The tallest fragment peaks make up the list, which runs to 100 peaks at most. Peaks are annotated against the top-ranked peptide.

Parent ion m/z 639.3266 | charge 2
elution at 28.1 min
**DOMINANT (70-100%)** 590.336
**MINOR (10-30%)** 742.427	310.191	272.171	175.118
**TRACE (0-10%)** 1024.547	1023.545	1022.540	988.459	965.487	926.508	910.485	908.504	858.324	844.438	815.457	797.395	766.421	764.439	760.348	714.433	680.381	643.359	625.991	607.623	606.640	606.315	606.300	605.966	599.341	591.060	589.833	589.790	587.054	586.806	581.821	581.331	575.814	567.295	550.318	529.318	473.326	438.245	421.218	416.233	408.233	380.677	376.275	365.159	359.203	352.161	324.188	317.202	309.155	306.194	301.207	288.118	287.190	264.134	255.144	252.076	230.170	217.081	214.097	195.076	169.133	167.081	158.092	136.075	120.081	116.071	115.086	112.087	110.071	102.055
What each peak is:
m/z 590.336: precursor-H3PO4++
m/z 272.171: y2
m/z 742.427: b5
m/z 175.118: y1
m/z 416.233: b2
m/z 643.359: b4
m/z 230.170: whole tag
m/z 908.504: b7-H3PO4
m/z 438.245: y4-H3PO4
m/z 764.439: y7-H3PO4
m/z 714.433: a5
m/z 255.144: y2-NH3
m/z 529.318: b3
m/z 158.092: y1-NH3
m/z 112.087: R-NH3 immonium
m/z 301.207: b1
m/z 988.459: b7-H2O
First choice: (tmt)-ADINVPS(ph)PR
ID confidence: confident, 99%
Elemental formula: C49[13C]4H90N14[15N]O19P; Calculated mass: 1276.6380 Da; Bond coverage: 7 of 8; Observed mass: 1276.639 Da; Order not fixed by the main ion series: P6-S7

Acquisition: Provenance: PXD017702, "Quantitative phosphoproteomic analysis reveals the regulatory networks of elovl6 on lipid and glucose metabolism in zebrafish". The sample was prepared from Danio rerio. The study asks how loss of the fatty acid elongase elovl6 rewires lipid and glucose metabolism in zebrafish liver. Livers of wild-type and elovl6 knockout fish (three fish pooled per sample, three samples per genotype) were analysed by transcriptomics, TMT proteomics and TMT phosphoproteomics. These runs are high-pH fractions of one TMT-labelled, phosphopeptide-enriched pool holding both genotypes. Protease used: trypsin. MS/MS on Q Exactive Plus, fragmentation by HCD.